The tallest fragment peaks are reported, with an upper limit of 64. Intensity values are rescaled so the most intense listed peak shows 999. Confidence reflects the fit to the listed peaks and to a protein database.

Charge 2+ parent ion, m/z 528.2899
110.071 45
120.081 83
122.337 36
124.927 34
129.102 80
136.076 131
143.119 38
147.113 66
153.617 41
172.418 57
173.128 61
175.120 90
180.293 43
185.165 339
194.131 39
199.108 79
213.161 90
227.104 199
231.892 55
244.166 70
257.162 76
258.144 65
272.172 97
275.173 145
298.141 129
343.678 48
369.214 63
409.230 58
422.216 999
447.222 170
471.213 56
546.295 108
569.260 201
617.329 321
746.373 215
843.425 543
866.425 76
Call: LVPEAVGDQK
Estimated probability: 0.99
PTMs: none | Calculated mass: 1054.5659 Da | Share of listed intensity explained: 76% | Bonds covered: 7 of 9 | Source protein: Cysteine--tRNA ligase, cytoplasmic (CARS1, P49589) | Protein positions: 286-295 | Neutral mass: 1054.565 Da | Order taken from the database: L1-V2, G7-D8
Assignments: y8^2 at 422.216, y8 at 843.425, a2 at 185.165, y6 at 617.329, y7 at 746.373, int PEAVGD at 569.260, int PE at 227.104, y4 at 447.222, y2 at 275.173, int PEA at 298.141, y5 at 546.295, b2 at 213.161, y1-H2O at 129.102, int PE-CO at 199.108, y2-H2O at 257.162, y1 at 147.113, y2-NH3 at 258.144

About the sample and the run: Sampled organism(s): Homo sapiens. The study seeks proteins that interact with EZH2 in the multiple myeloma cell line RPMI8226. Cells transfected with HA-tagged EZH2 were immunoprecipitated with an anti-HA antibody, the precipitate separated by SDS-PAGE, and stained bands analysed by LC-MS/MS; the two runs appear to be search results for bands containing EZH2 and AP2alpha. Recorded for this sample: strain: RPMI8226; material: myeloma cell line immunoprecipitate; genotype: transfected with HA-EZH2 plasmid; treatment: anti-HA immunoprecipitation (bait HA-EZH2); extract: anti-HA immunoprecipitate, SDS-PAGE gel band, trypsin digest. For digestion, trypsin was used. Acquired on LTQ Orbitrap with HCD.